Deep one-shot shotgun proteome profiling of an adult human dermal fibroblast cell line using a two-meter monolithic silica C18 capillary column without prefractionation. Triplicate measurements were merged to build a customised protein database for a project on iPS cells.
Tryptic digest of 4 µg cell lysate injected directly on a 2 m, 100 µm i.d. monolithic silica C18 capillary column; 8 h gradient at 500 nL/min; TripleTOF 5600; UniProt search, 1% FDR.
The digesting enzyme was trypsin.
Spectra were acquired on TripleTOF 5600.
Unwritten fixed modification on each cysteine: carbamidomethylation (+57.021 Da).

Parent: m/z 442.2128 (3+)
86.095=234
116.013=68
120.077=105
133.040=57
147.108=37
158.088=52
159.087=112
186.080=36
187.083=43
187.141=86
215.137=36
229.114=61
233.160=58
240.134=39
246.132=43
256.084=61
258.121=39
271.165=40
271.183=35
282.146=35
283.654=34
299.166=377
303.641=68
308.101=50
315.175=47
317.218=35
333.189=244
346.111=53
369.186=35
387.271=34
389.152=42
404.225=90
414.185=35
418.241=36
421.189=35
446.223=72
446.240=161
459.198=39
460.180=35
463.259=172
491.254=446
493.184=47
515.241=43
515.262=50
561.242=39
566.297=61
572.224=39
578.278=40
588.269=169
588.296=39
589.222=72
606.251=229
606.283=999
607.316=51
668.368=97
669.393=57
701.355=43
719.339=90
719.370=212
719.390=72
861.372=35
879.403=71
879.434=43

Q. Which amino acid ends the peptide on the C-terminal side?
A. K, lysine.

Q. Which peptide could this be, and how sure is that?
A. NALFCLDSAWK - 99%

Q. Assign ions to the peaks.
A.
- Imm-L/I, 86.095
- Imm-F, 120.077
- Imm-C(cam), 133.040
- Imm-W, 159.087
- internal-LD, 229.114
- y4++, 246.132
- internal-AW, 258.121
- b3-NH3+, 282.146
- b3+, 299.166
- y5++, 303.641
- y2+, 333.189
- y3+, 404.225
- a4+, 418.241
- internal-LFC, 421.189
- b4+, 446.240
- internal-DSAW, 460.180
- y4+, 491.254
- b5-H2O+, 588.269
- y5+, 606.283
- b6-H2O+, 701.355
- b6+, 719.339
- y6+, 719.370
- y7-H2O+, 861.372
- y7+, 879.403

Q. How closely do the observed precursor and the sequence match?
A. The expected m/z is 442.2167, making the error -8.7 ppm.